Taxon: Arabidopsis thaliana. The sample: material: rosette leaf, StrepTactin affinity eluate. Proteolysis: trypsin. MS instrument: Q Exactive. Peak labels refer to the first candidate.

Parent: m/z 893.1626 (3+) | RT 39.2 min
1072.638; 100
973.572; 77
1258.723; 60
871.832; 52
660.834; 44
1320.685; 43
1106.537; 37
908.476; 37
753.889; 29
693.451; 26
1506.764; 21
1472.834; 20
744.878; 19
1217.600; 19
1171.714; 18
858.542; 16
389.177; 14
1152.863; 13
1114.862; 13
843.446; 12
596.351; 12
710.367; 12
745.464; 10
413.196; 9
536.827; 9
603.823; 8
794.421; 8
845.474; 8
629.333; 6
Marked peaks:
m/z 745.464: y6
m/z 858.542: y7 +L
m/z 973.572: y8 +D
m/z 1072.638: y9 +V
m/z 536.827: y9(2+)
m/z 1171.714: y10 +V
m/z 1258.723: y11 +S
m/z 1472.834: y13 +DV
m/z 908.476: b8
m/z 1320.685: b12
m/z 660.834: b12(2+)
m/z 710.367: b13(2+) +V
m/z 1506.764: b14 +S
m/z 753.889: b14(2+)
m/z 744.878: b14-H2O(2+)
m/z 794.421: b15-H2O(2+)
m/z 871.832: precursor-CH4SO(3+)
Candidates, best first:
  LTGM[Oxidation]SFRVPTVDVSVVDLTVRLEK: 90%
Mods: oxidation on M4
Formula: C118H201N31O37S
Intensity explained: 76%
Bonds covered: 9 of 23
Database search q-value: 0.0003
Precursor neutral mass: 2676.466 Da
Order not fixed by the main ion series: L1-V8, P9-V11, T19-K24